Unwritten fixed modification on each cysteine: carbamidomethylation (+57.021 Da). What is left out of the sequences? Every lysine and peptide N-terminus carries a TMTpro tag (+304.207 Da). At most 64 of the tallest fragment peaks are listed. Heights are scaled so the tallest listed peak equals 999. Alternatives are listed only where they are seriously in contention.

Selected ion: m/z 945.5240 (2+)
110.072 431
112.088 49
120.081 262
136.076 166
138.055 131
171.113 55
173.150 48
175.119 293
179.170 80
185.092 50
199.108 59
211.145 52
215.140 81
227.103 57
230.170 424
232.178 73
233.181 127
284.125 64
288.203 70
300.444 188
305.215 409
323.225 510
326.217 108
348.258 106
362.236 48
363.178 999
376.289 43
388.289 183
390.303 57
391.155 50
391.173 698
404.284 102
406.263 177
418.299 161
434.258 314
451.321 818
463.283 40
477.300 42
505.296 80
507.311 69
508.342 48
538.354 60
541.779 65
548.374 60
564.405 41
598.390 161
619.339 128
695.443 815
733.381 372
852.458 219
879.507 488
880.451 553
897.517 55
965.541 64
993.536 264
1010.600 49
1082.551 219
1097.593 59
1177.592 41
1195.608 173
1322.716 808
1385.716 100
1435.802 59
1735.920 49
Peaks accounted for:
451.321 y1
598.390 y2
695.443 y3
897.517 y4
1010.600 y5
434.258 b1
505.296 b2
619.339 b3
733.381 b4
880.451 b5
993.536 b6
1195.608 b7
879.507 y4-H2O
1177.592 b7-H2O
406.263 a1
477.300 a2
852.458 a5
965.541 a6
120.081 Imm-F
305.215 cleaved tag
Proposed sequence: EANNFLW[Oxidation]PFK
Match probability: 0.90
Modified residues: oxidation on W7 | Calculated mass: 1889.0333 Da | Explained intensity: 43% | From protein: Large ribosomal subunit protein uL30 (RPL7, P18124) | Residues: 203-212 | Species: Homo sapiens | Order not shown by the fragments: none

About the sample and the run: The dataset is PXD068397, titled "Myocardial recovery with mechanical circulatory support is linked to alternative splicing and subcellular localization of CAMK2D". Sample origin: Homo sapiens. The peptides result from digestion with trypsin. The data come from Q Exactive HF-X. These are deconvoluted peaks, so an ion of higher charge, the precursor included, can appear at its 1+ m/z.